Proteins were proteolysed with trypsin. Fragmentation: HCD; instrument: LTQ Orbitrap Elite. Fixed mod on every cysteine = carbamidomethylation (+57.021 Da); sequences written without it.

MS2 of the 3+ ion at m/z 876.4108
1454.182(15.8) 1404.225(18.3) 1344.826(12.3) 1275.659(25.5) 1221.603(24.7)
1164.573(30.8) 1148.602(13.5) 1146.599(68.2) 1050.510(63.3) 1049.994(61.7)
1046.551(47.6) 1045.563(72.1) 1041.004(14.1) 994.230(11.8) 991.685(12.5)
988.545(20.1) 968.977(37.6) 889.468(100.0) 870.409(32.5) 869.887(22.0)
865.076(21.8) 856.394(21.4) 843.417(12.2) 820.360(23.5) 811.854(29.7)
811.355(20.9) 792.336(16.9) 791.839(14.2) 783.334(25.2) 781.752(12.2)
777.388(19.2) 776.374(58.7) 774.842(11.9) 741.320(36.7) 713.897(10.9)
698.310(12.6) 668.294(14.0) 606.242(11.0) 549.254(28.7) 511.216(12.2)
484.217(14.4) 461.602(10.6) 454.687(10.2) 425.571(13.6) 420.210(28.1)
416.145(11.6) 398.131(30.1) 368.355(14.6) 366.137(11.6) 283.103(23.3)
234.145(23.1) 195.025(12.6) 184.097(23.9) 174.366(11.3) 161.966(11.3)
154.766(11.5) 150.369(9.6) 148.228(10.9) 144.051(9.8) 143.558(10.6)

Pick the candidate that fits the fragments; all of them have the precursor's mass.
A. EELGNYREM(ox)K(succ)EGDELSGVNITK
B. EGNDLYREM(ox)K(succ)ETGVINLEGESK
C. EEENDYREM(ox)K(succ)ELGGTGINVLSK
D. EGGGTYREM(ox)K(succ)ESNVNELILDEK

Candidate B, EGNDLYREM(ox)K(succ)ETGVINLEGESK.

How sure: confident
Annotation: 234.145 (y2); 283.103 (b3-H2O); 398.131 (b4-H2O); 416.145 (b4); 420.210 (y4); 511.216 (b5-H2O); 549.254 (y5); 668.294 (b10-NH3++); 741.320 (b11++); 776.374 (y7); 783.334 (b12-NH3++); 791.839 (b12++); 792.336 (b12++ isotope); 811.355 (b13-H2O++); 811.854 (b13-NH3++); 820.360 (b13++); 869.887 (b14++); 870.409 (precursor-H2O+++); 889.468 (y8); 988.545 (y9); 1041.004 (y17-H2O++); 1045.563 (y10); 1049.994 (y17++); 1146.599 (y11); 1275.659 (y12)